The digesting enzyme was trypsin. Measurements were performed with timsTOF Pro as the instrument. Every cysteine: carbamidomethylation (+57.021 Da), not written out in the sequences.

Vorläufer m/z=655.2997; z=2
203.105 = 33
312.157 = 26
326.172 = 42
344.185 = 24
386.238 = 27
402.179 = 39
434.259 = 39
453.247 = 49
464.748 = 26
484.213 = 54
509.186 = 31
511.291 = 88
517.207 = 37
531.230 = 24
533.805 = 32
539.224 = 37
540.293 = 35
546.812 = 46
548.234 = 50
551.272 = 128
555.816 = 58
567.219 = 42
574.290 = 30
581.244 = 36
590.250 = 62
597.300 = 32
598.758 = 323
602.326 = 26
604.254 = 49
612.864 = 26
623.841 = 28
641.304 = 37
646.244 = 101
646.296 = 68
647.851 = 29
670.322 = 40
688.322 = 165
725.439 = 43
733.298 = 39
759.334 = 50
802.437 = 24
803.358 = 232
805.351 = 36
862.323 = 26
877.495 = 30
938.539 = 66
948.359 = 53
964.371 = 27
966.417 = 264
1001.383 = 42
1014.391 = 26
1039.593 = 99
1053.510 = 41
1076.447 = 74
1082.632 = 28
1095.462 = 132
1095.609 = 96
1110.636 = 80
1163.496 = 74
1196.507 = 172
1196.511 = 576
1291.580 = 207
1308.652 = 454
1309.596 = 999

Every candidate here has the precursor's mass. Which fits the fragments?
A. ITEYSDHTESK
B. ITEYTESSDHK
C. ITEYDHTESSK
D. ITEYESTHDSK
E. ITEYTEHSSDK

Answer C: ITEYDHTESSK. Per candidate, the matched b and y ions number 10 for A, 9 for B, 13 for C, 10 for D and 9 for E.

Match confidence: firm, 99%
Assigned peaks: 326.172 = b3-H2O, 344.185 = b3, 402.179 = y7^2, 509.186 = internal TEYD, 517.207 = internal YDHT, 539.224 = y9-H2O^2, 548.234 = y9^2, 551.272 = y5, 590.250 = y10-NH3^2, 598.758 = y10^2, 604.254 = b5-H2O, 646.296 = parent-H2O^2, 670.322 = y6-H2O, 688.322 = y6, 759.334 = b6, 803.358 = y7, 966.417 = y8, 1076.447 = b9, 1095.462 = y9, 1163.496 = b10, 1196.507 = y10, 1309.596 = parent